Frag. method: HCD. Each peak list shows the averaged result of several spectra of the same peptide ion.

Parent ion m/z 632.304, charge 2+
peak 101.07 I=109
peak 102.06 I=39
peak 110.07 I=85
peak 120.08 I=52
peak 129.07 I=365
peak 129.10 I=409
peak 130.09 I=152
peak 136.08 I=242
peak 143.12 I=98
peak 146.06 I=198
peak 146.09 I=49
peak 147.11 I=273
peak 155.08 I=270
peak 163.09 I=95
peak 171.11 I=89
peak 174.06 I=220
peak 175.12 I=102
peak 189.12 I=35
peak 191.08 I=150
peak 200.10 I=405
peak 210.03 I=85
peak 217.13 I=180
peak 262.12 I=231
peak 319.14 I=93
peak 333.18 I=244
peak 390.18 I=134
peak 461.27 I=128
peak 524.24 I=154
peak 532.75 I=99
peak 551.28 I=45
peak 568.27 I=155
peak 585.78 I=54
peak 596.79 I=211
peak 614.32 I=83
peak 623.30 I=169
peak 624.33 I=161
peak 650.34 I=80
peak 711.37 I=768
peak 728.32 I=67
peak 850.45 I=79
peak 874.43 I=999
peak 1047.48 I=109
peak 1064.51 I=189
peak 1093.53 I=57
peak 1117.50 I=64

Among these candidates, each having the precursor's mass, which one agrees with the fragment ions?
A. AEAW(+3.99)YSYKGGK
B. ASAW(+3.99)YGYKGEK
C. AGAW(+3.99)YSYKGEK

C
Matching the b and y ions to the spectrum gives 3 for A, 6 for B and 14 for C.

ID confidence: high
Peaks accounted for:
147.11  y1
333.18  y3
461.27  y4
624.33  y5
711.37  y6
874.43  y7
1064.51  y8
532.75  y8^2
568.27  y9^2
596.79  y10^2
129.07  b2
200.10  b3
390.18  b4
1117.50  b10
129.10  y1-H2O
130.09  y1-NH3
1047.48  y8-NH3
524.24  y8-NH3^2
101.07  a2
623.30  prec-H2O^2
262.12  internal AW(+3.99)
319.14  internal GAW(+3.99)
102.06  immonium E
136.08  immonium Y